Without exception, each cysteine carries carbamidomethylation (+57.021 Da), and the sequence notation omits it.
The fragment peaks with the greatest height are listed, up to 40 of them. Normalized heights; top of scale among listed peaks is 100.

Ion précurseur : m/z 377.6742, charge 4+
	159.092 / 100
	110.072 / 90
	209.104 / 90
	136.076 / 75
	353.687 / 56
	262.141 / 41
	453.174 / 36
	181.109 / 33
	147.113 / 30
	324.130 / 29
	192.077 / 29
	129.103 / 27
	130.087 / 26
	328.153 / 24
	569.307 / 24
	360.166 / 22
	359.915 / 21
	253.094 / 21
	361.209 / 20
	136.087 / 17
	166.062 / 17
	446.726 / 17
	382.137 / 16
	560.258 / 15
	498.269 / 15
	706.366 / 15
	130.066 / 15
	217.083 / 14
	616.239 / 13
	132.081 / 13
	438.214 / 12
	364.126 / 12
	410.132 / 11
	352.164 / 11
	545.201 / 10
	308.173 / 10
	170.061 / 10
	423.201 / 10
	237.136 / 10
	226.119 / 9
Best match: AHDEYWHAHVDK (very strong)
PTMs: none
Molecular formula: C68H90N20O20
Monoisotopic mass: 1506.6640 Da
Precursor error: +2.4 ppm
Organism: Homo sapiens
Fragment matches: 159.09 is W immonium | 110.07 is H immonium | 209.10 is b2 | 136.08 is Y immonium | 353.69 is y6^2 | 262.14 is y2 | 453.17 is b4 | 181.11 is y3^2 | 147.11 is y1 | 324.13 is b3 | 129.10 is y1-18 | 130.09 is y1-17 | 569.31 is y5 | 360.17 is y11^4 iso1 | 359.92 is y11^4 | 253.09 is internal-HD | 361.21 is y3 | 446.73 is y7^2 | 382.14 is internal-HDE | 498.27 is y4 | 706.37 is y6 | 616.24 is b5 | 438.21 is y7-17^2 | 364.13 is internal-HDE-18 | 352.16 is internal-HVD | 545.20 is internal-HDEY | 308.17 is internal-AHV | 423.20 is internal-AHVD | 237.14 is internal-HV

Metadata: Species sampled: Homo sapiens. How were the ions fragmented? By HCD.